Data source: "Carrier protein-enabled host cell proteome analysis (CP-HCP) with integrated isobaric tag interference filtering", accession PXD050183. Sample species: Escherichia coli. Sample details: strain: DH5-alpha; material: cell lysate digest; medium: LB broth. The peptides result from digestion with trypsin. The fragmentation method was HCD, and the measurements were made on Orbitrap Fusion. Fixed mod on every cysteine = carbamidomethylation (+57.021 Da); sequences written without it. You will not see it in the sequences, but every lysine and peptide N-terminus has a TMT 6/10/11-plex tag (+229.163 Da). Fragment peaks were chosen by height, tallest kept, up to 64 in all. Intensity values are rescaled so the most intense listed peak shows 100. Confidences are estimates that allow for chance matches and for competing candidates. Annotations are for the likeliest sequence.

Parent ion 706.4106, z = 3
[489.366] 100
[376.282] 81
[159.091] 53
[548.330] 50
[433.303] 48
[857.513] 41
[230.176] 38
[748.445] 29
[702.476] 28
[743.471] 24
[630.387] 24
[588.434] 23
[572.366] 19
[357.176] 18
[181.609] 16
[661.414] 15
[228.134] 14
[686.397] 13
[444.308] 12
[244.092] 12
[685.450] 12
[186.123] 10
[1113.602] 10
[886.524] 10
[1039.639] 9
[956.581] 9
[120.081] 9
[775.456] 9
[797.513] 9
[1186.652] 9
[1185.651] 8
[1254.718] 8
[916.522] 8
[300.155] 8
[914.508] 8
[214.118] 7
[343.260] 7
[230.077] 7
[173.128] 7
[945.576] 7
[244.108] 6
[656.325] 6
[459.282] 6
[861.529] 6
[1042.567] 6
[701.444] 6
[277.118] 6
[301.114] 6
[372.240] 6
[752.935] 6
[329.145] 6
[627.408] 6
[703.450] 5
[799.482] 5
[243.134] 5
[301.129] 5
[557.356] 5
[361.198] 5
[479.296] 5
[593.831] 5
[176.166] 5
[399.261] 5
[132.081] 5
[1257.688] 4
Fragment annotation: 159.091: imm W, 186.123: internal-NV-CO, 214.118: internal-NV, 228.134: internal-LN, 230.077: internal-ND, 343.260: b1, 376.282: y1, 433.303: y2, 444.308: b2, 548.330: y3, 630.387: b3, 661.414: y4, 743.471: b4, 748.445: y5, 857.513: b5, 861.529: y6, 956.581: b6, 1185.651: b8, 1186.652: b8 isotope
Likeliest peptide: LTWLNVNDALSIDGK
P(correct): 99%
PTMs: only the fixed ones | Elemental formula: C90[13C]8H159N21[15N]2O28 | Theoretical neutral mass: 2116.1934 Da | Error: +7.8 ppm | Intensity explained: 47% | Precursor neutral mass: 2116.210 Da | Order taken from the database: N7-D8